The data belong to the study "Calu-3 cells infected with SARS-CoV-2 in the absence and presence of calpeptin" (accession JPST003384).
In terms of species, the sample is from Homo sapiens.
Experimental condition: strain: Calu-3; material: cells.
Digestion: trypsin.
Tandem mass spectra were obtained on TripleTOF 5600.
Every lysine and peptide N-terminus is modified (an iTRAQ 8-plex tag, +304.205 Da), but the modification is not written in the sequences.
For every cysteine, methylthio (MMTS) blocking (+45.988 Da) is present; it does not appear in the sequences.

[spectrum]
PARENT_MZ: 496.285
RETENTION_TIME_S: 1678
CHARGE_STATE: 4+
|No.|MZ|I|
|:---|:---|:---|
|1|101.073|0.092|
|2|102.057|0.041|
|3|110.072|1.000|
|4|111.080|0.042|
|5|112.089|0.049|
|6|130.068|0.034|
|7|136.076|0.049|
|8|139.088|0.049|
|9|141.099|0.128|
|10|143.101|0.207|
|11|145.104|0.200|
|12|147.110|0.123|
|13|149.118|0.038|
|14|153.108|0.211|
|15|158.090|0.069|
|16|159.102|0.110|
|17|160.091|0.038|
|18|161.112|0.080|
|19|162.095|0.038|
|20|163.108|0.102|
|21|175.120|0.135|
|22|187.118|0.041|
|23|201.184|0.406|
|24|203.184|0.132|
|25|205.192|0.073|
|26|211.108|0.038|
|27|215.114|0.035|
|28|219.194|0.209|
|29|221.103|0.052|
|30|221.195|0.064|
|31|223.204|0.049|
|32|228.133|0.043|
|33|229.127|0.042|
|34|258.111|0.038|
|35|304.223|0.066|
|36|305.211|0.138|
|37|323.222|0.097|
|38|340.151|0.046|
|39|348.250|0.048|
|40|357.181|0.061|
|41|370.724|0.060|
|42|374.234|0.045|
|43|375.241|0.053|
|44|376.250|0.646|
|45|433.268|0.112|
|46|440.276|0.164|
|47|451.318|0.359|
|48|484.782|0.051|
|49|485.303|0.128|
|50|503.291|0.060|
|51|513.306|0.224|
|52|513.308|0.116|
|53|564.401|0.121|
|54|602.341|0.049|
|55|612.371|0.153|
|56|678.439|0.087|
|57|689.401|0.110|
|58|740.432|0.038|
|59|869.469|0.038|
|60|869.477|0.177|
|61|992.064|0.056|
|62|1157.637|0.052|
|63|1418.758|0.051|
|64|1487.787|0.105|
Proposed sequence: AHVQEVAQHNLK
Probability: 90%
Modifications: only the fixed ones
Intensity explained: 40%
Cleavages seen: 9 of 11
Protein match: Kinectin (KTN1, Q86UP2)
Residues: 909-920
Precursor neutral mass: 1981.111 Da
Residues the ladder does not order: A7-H9
Peak labels: immonium H 110.072 | b1+ 376.250 | y1+ 451.318 | b5+ 869.477 | b3+ 612.371 | whole tag 305.211 | y2+ 564.401 | b2+ 513.308 | y3+ 678.439 | b4++ 370.724 | b6++ 484.782 | b10+ 1418.758 | a1+ 348.250 | b4+ 740.432